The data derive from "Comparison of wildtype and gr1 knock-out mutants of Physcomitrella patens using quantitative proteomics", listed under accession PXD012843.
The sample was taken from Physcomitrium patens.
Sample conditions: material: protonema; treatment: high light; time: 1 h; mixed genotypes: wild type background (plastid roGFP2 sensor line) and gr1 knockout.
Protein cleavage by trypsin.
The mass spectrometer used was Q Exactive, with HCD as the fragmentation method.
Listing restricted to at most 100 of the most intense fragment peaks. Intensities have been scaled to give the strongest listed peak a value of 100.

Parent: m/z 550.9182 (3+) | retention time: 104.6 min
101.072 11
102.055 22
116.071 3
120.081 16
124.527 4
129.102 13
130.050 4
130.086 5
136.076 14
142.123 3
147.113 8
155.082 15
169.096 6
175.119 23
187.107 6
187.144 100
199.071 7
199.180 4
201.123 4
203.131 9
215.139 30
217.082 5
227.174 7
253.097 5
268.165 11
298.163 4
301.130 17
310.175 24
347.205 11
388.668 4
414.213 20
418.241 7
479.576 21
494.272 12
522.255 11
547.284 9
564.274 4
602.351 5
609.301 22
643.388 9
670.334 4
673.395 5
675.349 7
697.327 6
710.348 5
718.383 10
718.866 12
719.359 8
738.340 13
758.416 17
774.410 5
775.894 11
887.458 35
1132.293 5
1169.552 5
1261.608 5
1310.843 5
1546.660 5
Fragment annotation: {"175.12": "y1 +R", "347.21": "y3 +AT", "494.27": "y4 +F", "609.30": "y5 +D", "738.34": "y6 +E", "301.13": "b2 +YH", "414.21": "b3 +L", "697.33": "b6 +PGE", "268.17": "internal-LPG", "102.06": "imm E", "120.08": "imm F", "136.08": "imm Y"}
Peptide: YHLPGESEEDFATR
Confidence in the match: secure
Mods: none; Mass error: +0.4 ppm; Intensity explained: 27%; Backbone bonds with an ion: 8 of 13; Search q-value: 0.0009